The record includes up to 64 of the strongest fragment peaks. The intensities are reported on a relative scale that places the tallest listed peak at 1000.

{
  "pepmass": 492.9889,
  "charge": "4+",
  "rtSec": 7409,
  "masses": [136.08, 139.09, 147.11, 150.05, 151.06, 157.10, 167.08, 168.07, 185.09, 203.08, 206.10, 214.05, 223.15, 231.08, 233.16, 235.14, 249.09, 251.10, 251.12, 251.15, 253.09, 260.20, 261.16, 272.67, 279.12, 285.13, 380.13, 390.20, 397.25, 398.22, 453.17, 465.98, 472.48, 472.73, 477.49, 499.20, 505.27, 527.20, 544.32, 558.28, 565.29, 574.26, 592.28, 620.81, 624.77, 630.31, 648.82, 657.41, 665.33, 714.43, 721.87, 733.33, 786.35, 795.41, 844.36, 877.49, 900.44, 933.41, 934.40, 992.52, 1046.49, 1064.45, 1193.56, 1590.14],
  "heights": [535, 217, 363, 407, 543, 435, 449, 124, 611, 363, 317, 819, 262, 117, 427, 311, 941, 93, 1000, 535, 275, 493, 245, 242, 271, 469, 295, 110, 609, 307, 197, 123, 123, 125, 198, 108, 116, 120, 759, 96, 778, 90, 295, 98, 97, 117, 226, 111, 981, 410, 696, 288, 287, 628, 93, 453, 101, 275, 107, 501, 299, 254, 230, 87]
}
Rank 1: TM(ox)MFLAEHDYGLFHLK (high)
Formula: C91H133N21O24S2 | Calculated monoisotopic mass: 1967.9274 Da | Precursor mass error: -0.4 ppm | Bonds covered: 13 of 15 | Protein's organism: Homo sapiens | Order not shown by the fragments: T1-M2, A6-E7
Assignments: 136.08 (immonium Y); 147.11 (y1); 185.09 (b2-CH4SO); 223.15 (internal-HL-CO); 231.08 (b2-H2O); 233.16 (internal-FL-CO); 249.09 (b2); 251.12 (internal-MF-CO); 251.15 (internal-HL); 253.09 (internal-HD); 260.20 (y2); 261.16 (internal-FL); 272.67 (y4 2+); 279.12 (internal-MF); 285.13 (internal-FH); 380.13 (b3); 397.25 (y3); 398.22 (internal-LFH); 453.17 (internal-AEHD); 499.20 (a4); 527.20 (b4); 544.32 (y4); 565.29 (y9 2+); 620.81 (y10-H2O 2+); 657.41 (y5); 665.33 (y11 2+); 714.43 (y6); 721.87 (y12 2+); 795.41 (y13 2+); 877.49 (y7); 992.52 (y8)

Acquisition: The sample derives from Homo sapiens. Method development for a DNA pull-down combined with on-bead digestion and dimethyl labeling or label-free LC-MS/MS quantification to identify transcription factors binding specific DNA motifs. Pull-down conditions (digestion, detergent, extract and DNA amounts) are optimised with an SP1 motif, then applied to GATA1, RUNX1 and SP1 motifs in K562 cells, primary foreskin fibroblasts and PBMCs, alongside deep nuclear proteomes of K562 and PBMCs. The sample: strain: K562; treatment: none (nuclear proteome); extract: nuclear extract, FASP digest; method: label-free, SAX fractionation; fraction: SAX pH 4. The proteins underwent trypsin digestion. The fragments were produced by HCD.